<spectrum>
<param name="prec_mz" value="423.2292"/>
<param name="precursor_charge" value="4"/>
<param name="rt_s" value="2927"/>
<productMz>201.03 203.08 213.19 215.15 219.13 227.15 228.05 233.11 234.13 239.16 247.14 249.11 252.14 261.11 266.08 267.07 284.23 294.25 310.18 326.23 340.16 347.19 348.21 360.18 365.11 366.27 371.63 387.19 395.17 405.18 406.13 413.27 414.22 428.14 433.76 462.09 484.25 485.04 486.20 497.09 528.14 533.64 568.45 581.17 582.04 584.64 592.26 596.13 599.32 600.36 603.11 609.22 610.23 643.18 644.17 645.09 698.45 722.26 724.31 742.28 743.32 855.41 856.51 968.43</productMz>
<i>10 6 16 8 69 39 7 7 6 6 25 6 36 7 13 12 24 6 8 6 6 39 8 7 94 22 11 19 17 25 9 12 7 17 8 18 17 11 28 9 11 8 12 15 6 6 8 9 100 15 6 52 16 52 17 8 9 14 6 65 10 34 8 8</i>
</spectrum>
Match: HNLPFLLLVDDEHK (confident)
Modifications: none | Molecular formula: C78H120N20O22 | Calculated monoisotopic mass: 1688.8886 Da | Explained intensity: 51% | Bonds covered: 11 of 13 | Taxon: Bacillus subtilis | Observed mass: 1688.888 Da | Order not fixed by the main ion series: H1-N2, H13-K14
Peaks accounted for: b(2) 252.14 | y(2)-H2O 266.08 | y(2) 284.23 | b(3)-H2O 347.19 | b(3) 365.11 | b(3) isotope 366.27 | y(6)++ 371.63 | y(3)-H2O 395.17 | y(3) 413.27 | y(7)++ 428.14 | b(4) 462.09 | y(4) 528.14 | b(5)-NH3 592.26 | b(5) 609.22 | b(5) isotope 610.23 | y(5) 643.18 | y(5) isotope 644.17 | b(6) 722.26 | y(6)-H2O 724.31 | y(6) 742.28 | y(6) isotope 743.32 | y(7) 855.41 | y(7) isotope 856.51 | y(8) 968.43

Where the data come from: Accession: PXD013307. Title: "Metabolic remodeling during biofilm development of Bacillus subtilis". Derived from Bacillus subtilis subsp. subtilis NCIB 3610 = ATCC 6051 = DSM 10. Experimental condition: strain: NCIB 3610; material: pellicle biofilm cells; time: 32 h. The proteins were cleaved with trypsin. Tandem mass spectra were obtained by HCD. Low-resolution MS/MS; allow 0.5 m/z on fragment masses.